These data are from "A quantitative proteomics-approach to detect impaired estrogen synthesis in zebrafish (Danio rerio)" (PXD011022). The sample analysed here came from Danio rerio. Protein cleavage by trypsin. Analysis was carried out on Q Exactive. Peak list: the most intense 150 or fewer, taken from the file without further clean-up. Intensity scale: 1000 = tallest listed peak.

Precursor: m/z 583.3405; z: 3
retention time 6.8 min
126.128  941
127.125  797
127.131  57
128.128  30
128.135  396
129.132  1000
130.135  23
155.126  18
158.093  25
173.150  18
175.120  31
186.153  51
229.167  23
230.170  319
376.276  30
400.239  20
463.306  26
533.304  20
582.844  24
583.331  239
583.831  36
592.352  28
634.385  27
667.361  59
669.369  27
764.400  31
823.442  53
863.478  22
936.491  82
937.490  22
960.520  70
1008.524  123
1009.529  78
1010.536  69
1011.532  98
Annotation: y1 +K[TMT6plex] = 376.276, y2 +S = 463.306, y3 +E = 592.352, y5 +GD = 764.400, y7 +PV = 960.520, cleaved tag = 230.170, tag reporter = 126.128, tag reporter = 127.125, tag reporter = 127.131, tag reporter = 128.128, tag reporter = 128.135, tag reporter = 129.132, tag reporter = 130.135
Top hit: [TMT6plex]-GSGK[TMT6plex]PVGDESK[TMT6plex] - confident
Elemental formula: C67[13C]12H133N16[15N]3O24; Monoisotopic mass: 1747.0084 Da; Mass error: -5.0 ppm; Intensity explained: 76%; Bonds covered: 5 of 10; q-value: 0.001; Source protein: Serotransferrin (tfa, B8JL43); Protein's organism: Danio rerio